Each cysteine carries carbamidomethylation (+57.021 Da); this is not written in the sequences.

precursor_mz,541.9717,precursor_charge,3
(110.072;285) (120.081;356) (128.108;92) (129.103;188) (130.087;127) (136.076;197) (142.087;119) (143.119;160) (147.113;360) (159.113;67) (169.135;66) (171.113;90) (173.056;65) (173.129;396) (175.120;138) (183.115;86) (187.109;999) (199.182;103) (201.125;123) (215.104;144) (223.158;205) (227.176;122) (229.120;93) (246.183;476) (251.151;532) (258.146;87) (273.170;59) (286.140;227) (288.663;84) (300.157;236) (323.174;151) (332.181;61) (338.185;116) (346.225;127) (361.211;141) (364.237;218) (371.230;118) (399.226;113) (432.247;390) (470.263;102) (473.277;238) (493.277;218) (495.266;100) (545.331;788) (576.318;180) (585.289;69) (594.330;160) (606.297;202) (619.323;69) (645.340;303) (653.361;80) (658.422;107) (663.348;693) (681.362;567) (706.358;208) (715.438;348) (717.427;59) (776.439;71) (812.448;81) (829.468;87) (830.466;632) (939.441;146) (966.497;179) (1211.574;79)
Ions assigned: 110.072 [immonium H]; 129.103 [y1-H2O]; 130.087 [y1-NH3]; 143.119 [int. GI-CO]; 147.113 [y1]; 171.113 [int. GI]; 173.056 [int. DG]; 173.129 [int. SI-CO]; 183.115 [int. SI-H2O]; 187.109 [int. DV-CO]; 199.182 [int. LL-CO]; 201.125 [int. SI]; 215.104 [int. DV]; 223.158 [a2]; 227.176 [int. LL]; 229.120 [int. ID]; 246.183 [y2]; 251.151 [b2]; 273.170 [y5 2+]; 286.140 [int. IDG]; 288.663 [b5-H2O 2+]; 300.157 [int. LAD]; 332.181 [b6-H2O 2+]; 346.225 [b3-H2O]; 361.211 [y3]; 364.237 [b3]; 399.226 [int. IDGI]; 432.247 [y4]; 493.277 [b4]; 545.331 [y5]; 576.318 [b5-H2O]; 594.330 [b5]; 658.422 [y6]; 663.348 [b6-H2O]; 681.362 [b6]; 715.438 [y7]; 776.439 [b7-H2O]; 812.448 [y8-H2O]; 830.466 [y8]; 966.497 [b9]
Putative peptide: HLLETSIDGILADVK
Match confidence: 0.99
Competing matches: none
Theoretical neutral mass: 1622.8879 Da | Share of listed intensity explained: 76% | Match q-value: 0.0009 | From protein: Laminin subunit gamma-2 (LAMC2, Q13753) | Location: 1157-1171 | Organism: Homo sapiens | Observed mass: 1622.893 Da | Order not fixed by the main ion series: H1-L2

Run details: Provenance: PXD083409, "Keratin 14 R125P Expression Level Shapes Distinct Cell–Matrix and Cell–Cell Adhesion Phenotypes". The sample comes from Homo sapiens. Sample details: material: integrin adhesion complexes from keratinocytes; time: 72 h culture; extract: DTBP-crosslinked integrin adhesion complex isolation, in-gel trypsin digestion. Digest: trypsin. The mass spectrometer was Q Exactive HF.